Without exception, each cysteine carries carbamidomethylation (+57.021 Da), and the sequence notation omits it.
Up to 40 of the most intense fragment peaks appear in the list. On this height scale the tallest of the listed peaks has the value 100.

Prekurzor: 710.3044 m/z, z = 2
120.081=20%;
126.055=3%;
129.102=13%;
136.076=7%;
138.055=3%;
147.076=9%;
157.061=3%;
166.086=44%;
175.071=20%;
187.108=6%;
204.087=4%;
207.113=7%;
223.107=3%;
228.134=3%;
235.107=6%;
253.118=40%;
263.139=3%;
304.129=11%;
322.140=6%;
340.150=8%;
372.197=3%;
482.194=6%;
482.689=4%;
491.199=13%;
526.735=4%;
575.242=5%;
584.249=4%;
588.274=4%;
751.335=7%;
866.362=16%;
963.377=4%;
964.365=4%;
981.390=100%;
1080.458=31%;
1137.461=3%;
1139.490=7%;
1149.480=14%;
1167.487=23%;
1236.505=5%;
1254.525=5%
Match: NTRESYDDVSSF
Est. probability: 99%
Modifications: none; Monoisotopic mass: 1418.5950 Da; Precursor mass error: -0.5 ppm; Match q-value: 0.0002; Taxon: Homo sapiens; Neutral mass: 1418.594 Da
Fragment assignments:
120.08 F immonium
136.08 Y immonium
147.08 int. SS-CO
157.06 int. SS-H2O
166.09 y1
175.07 int. SS
187.11 int. VS
235.11 y2-H2O
253.12 y2
322.14 y3-H2O
340.15 y3
372.20 b3
482.19 b8-H2O 2+
482.69 b8-NH3 2+
491.20 b8 2+
575.24 b10-H2O 2+
584.25 b10 2+
588.27 b5
751.34 b6
866.36 b7
963.38 b8-H2O
964.37 b8-NH3
981.39 b8
1080.46 b9
1139.49 a10
1149.48 b10-H2O
1167.49 b10
1236.51 b11-H2O
1254.53 b11

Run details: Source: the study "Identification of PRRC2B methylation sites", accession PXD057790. Sample source (organism): Homo sapiens. Anti-HA immunoprecipitation from HEK 293T cells; S-trap digestion with chymotrypsin, reduction and alkylation, Oasis HLB cleanup; nanoAcquity nanoLC on Q Exactive Plus, DDA Top10; Proteome Discoverer search for arginine methylation. Recorded for this sample: strain: HEK 293T; extract: chymotrypsin digest. Enzyme used for proteolysis: chymotrypsin. Peptides were fragmented with HCD.